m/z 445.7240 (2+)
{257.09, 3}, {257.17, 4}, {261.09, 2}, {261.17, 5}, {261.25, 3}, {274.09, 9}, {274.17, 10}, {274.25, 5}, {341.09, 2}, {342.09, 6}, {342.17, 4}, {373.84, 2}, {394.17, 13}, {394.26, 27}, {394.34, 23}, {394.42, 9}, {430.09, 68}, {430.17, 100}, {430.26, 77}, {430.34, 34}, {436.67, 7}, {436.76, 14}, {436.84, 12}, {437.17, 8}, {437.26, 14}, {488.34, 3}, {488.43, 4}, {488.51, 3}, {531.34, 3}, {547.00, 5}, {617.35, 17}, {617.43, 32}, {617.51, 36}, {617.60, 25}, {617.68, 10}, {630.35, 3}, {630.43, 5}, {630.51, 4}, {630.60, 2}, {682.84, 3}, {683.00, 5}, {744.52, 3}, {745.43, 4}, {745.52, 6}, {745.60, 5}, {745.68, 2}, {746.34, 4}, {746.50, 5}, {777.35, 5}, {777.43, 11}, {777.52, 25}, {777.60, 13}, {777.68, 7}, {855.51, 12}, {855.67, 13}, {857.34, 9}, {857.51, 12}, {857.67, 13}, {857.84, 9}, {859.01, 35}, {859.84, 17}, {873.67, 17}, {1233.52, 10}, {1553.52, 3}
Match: IC(+57.02)EQVNK
Confidence: fairly confident, 90%
Competing matches: n/a
PTMs: carbamidomethylation on C2
Formula: C36H63N11O13S
Precursor error: +0.8 ppm
Share of listed intensity explained: 12%
Cleavages seen: 6 of 6
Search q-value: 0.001
Peptide ends: one end was not made by the enzyme
Order taken from the database: none
Annotation: 261.17 [y2], 274.17 [b2], 436.76 [precursor-H2O²⁺], 488.43 [y4], 531.34 [b4], 617.51 [y5], 630.43 [b5], 744.52 [b6], 777.52 [y6]

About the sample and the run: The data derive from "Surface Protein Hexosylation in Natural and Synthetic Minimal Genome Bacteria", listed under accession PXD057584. The study covers Mycoplasmoides genitalium G37 and Mycoplasma mycoides subsp. capri str. GM12. Peptides were produced with trypsin as the protease. Spectra were acquired on LTQ Orbitrap Velos Pro. Expect fragment mass errors of up to 0.5 m/z.